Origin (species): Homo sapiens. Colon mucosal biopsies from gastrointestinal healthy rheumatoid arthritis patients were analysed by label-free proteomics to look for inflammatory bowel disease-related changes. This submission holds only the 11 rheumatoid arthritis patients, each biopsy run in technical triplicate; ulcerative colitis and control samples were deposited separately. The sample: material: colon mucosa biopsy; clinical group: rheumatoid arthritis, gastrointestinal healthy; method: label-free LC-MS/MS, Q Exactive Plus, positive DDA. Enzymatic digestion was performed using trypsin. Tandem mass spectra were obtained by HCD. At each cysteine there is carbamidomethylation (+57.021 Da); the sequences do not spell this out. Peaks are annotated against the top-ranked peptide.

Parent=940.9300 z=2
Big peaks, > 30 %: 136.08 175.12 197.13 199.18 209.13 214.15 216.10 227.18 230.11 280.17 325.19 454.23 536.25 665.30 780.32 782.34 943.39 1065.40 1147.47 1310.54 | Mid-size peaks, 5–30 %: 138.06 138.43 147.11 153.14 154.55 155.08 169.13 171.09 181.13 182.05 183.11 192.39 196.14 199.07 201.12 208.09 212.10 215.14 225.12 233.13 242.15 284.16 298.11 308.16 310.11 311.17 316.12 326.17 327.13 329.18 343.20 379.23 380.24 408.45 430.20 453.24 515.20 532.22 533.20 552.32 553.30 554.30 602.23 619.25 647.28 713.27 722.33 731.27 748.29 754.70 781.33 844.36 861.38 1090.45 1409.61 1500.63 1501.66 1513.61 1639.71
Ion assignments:
- 1310.54: y10
- 214.15: a2
- 1147.47: y9
- 943.39: y7
- 454.23: b4-NH3
- 536.25: y4
- 665.30: y5
- 325.19: b3-H2O
- 136.08: Y immonium
- 780.32: y6
- 553.30: b5-NH3
- 453.24: b4-H2O
- 343.20: b3
- 1409.61: y11
- 326.17: b3-NH3
- 1090.45: y8
- 225.12: b2-NH3
- 552.32: b5-H2O
- 242.15: b2
- 329.18: internal-TQV
- 647.28: y5-H2O
- 311.17: internal-TQV-H2O
- 147.11: y1
Putative IDs:
1. QITQVYGFYDECQTK selected as M+1 (confidence 90%)
PTMs: only the fixed ones; Formula: C83H122N20O28S; Monoisotopic mass: 1878.8458 Da; From protein: Serine/threonine-protein phosphatase 6 catalytic subunit (PPP6C, O00743); Protein positions: 118-132; Organism: Homo sapiens; Neutral mass: 1879.845 Da (M+1 peak); Order taken from the database: Q1-I2, C12-T14